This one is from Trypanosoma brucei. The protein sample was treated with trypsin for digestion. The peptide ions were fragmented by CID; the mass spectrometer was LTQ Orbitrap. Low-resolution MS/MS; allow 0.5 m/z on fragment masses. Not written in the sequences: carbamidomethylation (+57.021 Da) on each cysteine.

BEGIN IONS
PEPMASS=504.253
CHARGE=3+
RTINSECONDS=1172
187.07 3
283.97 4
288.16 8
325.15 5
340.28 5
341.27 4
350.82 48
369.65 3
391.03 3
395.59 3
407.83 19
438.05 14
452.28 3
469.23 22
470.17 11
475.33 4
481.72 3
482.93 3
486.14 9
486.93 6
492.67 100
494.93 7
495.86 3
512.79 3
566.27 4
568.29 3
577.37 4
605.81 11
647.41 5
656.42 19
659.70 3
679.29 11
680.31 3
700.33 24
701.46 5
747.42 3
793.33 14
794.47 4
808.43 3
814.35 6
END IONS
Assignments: y3 +YHR at 475.33, y5 +PQ at 700.33, y5^2 at 350.82, y6 +N at 814.35, y6^2 at 407.83, y8^2 +PL at 512.79, y9^2 +E at 577.37, y10^2 +G at 605.81, y11^2 +T at 656.42, y11^3 at 438.05, b5-H2O at 469.23, b6-H2O at 566.27, b7-H2O at 679.29, b8-H2O at 793.33, y5+i at 701.46, b8-H2O+i at 794.47
Best candidate: QATGEPLNPQYHR (secure)
Matched intensity: 51%
Protein match: carboxypeptidase Taq (Tb11.02.0100, Q386R0)
Residues: 479-491
Organism: Trypanosoma brucei
Precursor neutral mass: 1509.737 Da